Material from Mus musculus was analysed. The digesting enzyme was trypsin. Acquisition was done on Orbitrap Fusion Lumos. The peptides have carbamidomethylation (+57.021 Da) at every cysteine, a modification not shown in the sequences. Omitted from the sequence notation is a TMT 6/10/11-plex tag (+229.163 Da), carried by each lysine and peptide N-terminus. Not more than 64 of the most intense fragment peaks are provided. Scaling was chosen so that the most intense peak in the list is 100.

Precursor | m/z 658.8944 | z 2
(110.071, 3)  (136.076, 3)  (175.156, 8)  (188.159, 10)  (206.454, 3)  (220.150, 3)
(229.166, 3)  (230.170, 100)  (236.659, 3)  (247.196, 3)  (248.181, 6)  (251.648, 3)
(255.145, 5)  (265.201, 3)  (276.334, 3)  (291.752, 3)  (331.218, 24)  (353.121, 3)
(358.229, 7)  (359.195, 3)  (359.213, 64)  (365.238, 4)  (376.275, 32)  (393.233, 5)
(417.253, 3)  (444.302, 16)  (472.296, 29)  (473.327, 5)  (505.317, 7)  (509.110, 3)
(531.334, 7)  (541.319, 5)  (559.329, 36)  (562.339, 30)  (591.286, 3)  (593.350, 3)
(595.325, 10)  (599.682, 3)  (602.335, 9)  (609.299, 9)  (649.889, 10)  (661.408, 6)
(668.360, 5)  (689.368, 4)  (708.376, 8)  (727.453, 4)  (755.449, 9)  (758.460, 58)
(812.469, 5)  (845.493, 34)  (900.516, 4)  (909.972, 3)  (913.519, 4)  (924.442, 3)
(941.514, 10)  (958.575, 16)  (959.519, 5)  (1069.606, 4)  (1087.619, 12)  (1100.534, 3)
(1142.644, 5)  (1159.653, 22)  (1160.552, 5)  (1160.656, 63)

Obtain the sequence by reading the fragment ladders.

Precursor neutral mass is 1315.774 Da (m/z 658.8944, charge state 2+).

y series | from C-terminus | start H2O + H+ (19.018):
y1 376.275: +357.257 = K(+229.16)
y2 505.317: +129.042 = E
y3 562.339: +57.022 = G
y4 661.408: +99.069 = V
y5 758.460: +97.052 = P
y6 845.493: +87.033 = S
y7 958.575: +113.082 = L/I
What is left from the last y ion to MH+: 358.21 = E with the terminal +229.16

b-ion series, N-terminus onward, starting at 1.007 (a proton):
b1 359.213: +358.206 = E with the terminal +229.16
b2 472.296: +113.083 = L/I
b3 559.329: +87.033 = S
b5 755.449: +196.120 = possibly P + V (order not shown)
b6 812.469: +57.020 = G
b7 941.514: +129.045 = E
From the last b ion to the whole peptide (MH+ - H2O): 357.26 = K(+229.16)

For the matched peptide, EISPVGEK, the calculated mass is 1315.775 Da. Note that the steps do not separate L from I.

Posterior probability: 99%
Ions assigned: 376.275 y1 | 505.317 y2 | 562.339 y3 | 661.408 y4 | 758.460 y5 | 845.493 y6 | 958.575 y7 | 359.213 b1 | 472.296 b2 | 559.329 b3 | 755.449 b5 | 812.469 b6 | 941.514 b7 | 541.319 b3-H2O | 331.218 a1 | 444.302 a2 | 531.334 a3 | 727.453 a5 | 913.519 a7 | 649.889 precursor-H2O++ | 230.170 whole tag